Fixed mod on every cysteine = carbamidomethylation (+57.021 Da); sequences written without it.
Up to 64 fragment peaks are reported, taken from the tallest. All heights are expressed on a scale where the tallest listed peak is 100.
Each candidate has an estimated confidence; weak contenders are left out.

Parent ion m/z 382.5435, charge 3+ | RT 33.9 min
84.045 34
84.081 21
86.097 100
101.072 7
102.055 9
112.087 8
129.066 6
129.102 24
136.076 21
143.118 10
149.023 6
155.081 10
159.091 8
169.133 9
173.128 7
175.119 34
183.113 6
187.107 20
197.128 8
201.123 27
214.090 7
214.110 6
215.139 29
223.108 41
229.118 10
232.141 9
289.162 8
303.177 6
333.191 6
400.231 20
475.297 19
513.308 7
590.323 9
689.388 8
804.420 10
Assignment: VEIDVDTARK
Reliability: secure
PTMs: none | Calculated monoisotopic mass: 1144.6088 Da | Precursor error: -0.1 ppm | Bonds covered: 5 of 9 | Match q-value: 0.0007 | Measured neutral mass: 1144.609 Da
Marked peaks: 84.05 imm E-H2O | 84.08 imm K-NH3 | 86.10 imm L/I | 102.06 imm E | 112.09 imm R-NH3 | 129.10 y1-H2O | 201.12 a2 | 229.12 b2 | 475.30 y4 | 590.32 y5 | 689.39 y6 | 804.42 y7

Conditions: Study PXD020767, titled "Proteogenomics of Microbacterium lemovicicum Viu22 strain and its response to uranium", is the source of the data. organism=Microbacterium sp. LEw-1055. Sample conditions: strain: Viu22. The proteins had been digested by trypsin. Instrument: Q Exactive HF.